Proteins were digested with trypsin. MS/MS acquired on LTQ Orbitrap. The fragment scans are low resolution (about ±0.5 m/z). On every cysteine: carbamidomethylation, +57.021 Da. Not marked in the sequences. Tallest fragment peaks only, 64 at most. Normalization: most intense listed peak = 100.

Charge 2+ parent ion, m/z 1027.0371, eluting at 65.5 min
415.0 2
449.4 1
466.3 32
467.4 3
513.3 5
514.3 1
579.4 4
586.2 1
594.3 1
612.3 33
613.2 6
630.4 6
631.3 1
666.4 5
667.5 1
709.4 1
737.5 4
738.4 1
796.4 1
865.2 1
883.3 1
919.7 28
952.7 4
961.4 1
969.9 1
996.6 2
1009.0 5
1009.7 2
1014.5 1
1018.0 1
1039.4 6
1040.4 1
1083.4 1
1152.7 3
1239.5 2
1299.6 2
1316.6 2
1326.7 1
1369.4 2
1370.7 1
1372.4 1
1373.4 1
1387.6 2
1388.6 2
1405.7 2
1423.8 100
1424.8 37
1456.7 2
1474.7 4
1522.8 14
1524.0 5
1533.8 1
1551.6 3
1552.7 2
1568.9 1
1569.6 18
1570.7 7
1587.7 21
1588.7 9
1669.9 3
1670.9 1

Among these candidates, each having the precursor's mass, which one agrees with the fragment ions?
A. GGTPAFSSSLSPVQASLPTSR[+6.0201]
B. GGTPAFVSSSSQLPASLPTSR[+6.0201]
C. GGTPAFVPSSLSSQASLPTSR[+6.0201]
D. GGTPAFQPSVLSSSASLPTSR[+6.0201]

C, i.e. GGTPAFVPSSLSSQASLPTSR[+6.0201].

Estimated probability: 99%
Annotation: y4 at 466.3, y5 at 579.4, y6 at 666.4, y7 at 737.5, y9 at 952.7, y10 at 1039.4, y11 at 1152.7, y14 at 1423.8, y15 at 1522.8, y16 at 1669.9, y18²⁺ at 919.7, b7 at 630.4, b14 at 1316.6, b15 at 1387.6, b16 at 1474.7, b17 at 1587.7, y14-H2O at 1405.7, b6-H2O at 513.3, b7-H2O at 612.3, b11-H2O at 996.6, b16-H2O at 1456.7, b17-H2O at 1569.6, y4 13C at 467.4, b6-H2O 13C at 514.3, b7-H2O 13C at 613.2, b7 13C at 631.3, y6 13C at 667.5, y7 13C at 738.4, y10 13C at 1040.4, b15 13C at 1388.6, y14 13C at 1424.8, b17-H2O 13C at 1570.7, b17 13C at 1588.7, y16 13C at 1670.9